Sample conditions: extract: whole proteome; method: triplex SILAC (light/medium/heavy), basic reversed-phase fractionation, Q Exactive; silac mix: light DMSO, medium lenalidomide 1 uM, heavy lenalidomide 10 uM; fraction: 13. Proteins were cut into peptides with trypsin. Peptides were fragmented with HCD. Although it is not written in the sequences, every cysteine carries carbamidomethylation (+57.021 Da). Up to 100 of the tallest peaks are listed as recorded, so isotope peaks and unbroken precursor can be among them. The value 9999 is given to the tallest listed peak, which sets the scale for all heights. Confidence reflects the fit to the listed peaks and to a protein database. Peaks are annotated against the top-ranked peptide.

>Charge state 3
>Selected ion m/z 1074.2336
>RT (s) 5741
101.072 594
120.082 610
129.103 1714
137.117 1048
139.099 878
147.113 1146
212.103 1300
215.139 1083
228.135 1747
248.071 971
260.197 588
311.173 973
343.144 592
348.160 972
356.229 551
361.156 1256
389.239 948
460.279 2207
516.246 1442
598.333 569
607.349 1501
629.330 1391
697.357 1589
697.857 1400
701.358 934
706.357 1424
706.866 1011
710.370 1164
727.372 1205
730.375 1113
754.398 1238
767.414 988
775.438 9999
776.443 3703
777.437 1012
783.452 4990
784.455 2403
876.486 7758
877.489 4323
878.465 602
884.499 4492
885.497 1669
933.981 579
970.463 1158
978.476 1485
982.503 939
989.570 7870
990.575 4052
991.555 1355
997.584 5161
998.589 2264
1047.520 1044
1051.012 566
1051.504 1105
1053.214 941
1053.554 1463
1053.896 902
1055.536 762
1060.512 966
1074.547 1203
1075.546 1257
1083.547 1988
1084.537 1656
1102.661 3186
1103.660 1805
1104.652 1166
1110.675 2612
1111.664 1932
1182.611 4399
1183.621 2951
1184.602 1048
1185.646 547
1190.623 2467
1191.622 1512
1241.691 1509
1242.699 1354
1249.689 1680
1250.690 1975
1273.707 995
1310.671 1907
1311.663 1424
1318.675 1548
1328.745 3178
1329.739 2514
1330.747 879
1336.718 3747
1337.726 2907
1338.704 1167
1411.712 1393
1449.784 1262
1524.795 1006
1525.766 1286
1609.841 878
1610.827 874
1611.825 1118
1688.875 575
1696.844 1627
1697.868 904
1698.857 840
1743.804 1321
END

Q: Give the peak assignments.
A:
mz,ion
147.113,y1 +K
260.197,y2 +L
389.239,y3 +E
460.279,y4 +A
607.349,y5 +F
775.438,y7 +PA
876.486,y8 +T
989.570,y9 +I
1102.661,y10 +I
1249.689,y11 +M[Oxidation]
1336.718,y12 +S
1449.784,y13 +L
1609.841,y14 +C
1696.844,y15 +S
356.229,b3 +KVQ
598.333,b6 +NGA
727.372,b7 +E
970.463,b9 +QD
1083.547,b10 +L
1182.611,b11 +V
1310.671,b12 +Q
1411.712,b13 +T
706.357,b13 2+
1524.795,b14 +L
1611.825,b15 +S
129.103,y1-H2O
1338.704,y24-H2O 2+
697.357,b13-H2O 2+
754.398,b14-NH3 2+
933.981,b17-H2O 2+
1051.012,b19-H2O 2+
1051.504,b19-NH3 2+
1610.827,precursor 2+
215.139,TL internal
228.135,VQ internal
248.071,SC internal
343.144,LSC-H2O internal
348.160,LSM[Oxidation] internal
361.156,LSC internal
516.246,PAFAE internal
629.330,PAFAEL internal
101.072,imm(Q)
120.082,imm(F)
697.857,b13-H2O 2+ M+1
776.443,y7 M+1
877.489,y8 M+1
990.575,y9 M+1
1103.660,y10 M+1
1183.621,b11 M+1
1250.690,y11 M+1
1337.726,y12 M+1

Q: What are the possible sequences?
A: KVQNGAEQDLVQTLSCLSM[Oxidation]IITPAFAELK
Probability correct: 99%

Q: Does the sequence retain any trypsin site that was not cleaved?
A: Cleavage did not occur after K1; the total is 1.

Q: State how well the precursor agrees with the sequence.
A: m/z (calc) = 1074.2246; error = +8.4 ppm.

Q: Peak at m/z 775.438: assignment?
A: The peak at m/z 775.438 is assigned to y7, which represents the last 7 residues (PAFAELK), charge 1+.